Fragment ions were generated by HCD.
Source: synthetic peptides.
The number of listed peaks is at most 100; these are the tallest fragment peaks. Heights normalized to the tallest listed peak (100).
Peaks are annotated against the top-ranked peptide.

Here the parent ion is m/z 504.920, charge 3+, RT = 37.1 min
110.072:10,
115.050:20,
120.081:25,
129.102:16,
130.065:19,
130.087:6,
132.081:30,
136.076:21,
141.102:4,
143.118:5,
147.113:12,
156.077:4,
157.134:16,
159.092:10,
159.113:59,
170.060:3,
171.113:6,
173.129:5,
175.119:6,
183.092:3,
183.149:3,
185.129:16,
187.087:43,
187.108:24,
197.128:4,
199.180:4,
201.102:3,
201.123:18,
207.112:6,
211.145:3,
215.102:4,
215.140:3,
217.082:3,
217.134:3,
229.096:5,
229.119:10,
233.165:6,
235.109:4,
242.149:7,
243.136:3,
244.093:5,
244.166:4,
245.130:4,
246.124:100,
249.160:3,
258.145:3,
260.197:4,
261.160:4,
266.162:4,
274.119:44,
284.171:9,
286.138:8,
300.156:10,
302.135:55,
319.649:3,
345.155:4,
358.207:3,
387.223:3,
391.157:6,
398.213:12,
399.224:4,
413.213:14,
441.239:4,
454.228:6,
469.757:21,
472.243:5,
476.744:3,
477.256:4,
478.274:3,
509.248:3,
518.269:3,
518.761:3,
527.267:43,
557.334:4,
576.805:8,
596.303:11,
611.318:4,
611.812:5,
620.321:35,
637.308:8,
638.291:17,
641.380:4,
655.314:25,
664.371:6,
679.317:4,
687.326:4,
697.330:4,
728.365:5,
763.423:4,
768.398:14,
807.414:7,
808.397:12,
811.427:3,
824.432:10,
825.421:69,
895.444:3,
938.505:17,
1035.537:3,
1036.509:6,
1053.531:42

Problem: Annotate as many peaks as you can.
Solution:
m/z 147.11: y1 +K
m/z 284.17: y2 +H
m/z 398.21: y3 +N
m/z 655.31: y5 +QE
m/z 768.40: y6 +L
m/z 825.42: y7 +G
m/z 413.21: y7++
m/z 938.51: y8 +L
m/z 469.76: y8++
m/z 1053.53: y9 +D
m/z 576.81: y10++ +V
m/z 620.32: y11++ +S
m/z 274.12: b2 +SW
m/z 129.10: y1-H2O
m/z 130.09: y1-NH3
m/z 266.16: y2-H2O
m/z 509.25: y4-H2O
m/z 637.31: y5-H2O
m/z 638.29: y5-NH3
m/z 319.65: y5-NH3++
m/z 807.41: y7-H2O
m/z 808.40: y7-NH3
m/z 1036.51: y9-NH3
m/z 518.27: y9-H2O++
m/z 518.76: y9-NH3++
m/z 611.32: y11-H2O++
m/z 611.81: y11-NH3++
m/z 246.12: a2
m/z 143.12: LG-CO internal
m/z 159.11: SV-CO internal
m/z 171.11: LG internal
m/z 187.11: SV internal
m/z 201.12: DL-CO internal
m/z 215.10: VD internal
m/z 229.12: DL internal
m/z 242.15: LQ internal
m/z 244.09: EN internal
m/z 286.14: DLG internal
m/z 302.14: SVD internal
m/z 399.22: DLGL internal
m/z 110.07: Imm-H
m/z 159.09: Imm-W

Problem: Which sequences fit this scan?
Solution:
* SWSVDLGLQENHK (confidence 0.99)

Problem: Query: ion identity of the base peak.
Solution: The peak at m/z 246.124 is a2: the first 2 residues (SW), charge 1+, minus CO.

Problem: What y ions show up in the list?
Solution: y1, y2, y3, y5, y6, y7, y8, y9, y10 and y11.

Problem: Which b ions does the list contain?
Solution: b2.